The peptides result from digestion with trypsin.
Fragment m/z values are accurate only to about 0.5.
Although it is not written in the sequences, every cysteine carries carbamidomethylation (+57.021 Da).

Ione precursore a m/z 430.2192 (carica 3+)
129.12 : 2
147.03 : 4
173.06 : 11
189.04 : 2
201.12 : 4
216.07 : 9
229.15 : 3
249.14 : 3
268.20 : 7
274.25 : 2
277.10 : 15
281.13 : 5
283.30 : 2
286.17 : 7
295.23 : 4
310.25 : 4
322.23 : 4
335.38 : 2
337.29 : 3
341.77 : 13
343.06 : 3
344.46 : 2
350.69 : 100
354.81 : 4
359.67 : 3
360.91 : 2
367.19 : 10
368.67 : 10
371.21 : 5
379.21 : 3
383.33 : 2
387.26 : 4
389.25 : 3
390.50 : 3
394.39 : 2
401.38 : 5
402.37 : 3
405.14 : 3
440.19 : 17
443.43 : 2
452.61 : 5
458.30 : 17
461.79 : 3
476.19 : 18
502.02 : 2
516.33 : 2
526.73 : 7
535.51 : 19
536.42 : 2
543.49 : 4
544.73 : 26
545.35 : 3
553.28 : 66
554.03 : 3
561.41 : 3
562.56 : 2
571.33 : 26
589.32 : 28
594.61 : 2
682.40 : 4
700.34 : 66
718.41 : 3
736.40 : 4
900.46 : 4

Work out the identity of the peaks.
  147.03 y1
  310.25 y2
  367.19 y3
  553.28 y5
  277.10 y5++
  700.34 y6
  350.69 y6++
  900.46 y8
  544.73 y10++
  201.12 b2
  389.25 b4
  476.19 b5
  589.32 b6
  736.40 b7
  368.67 b7++
  129.12 y1-H2O
  341.77 y6-H2O++
  371.21 b4-H2O
  458.30 b5-H2O
  571.33 b6-H2O
  718.41 b7-H2O
  173.06 a2

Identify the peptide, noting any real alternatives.
SLSTSIFEGGYK
Match confidence: 0.99

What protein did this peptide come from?
Neurexin-3 (Nrxn3, Q6P9K9, Mus musculus), residues 1367 to 1378; number of other genes with the same peptide: 2.

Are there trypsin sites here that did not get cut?
Missed sites: 0.

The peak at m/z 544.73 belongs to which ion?
The m/z 544.73 peak is y10++, meaning the last 10 residues (STSIFEGGYK), charge 2+.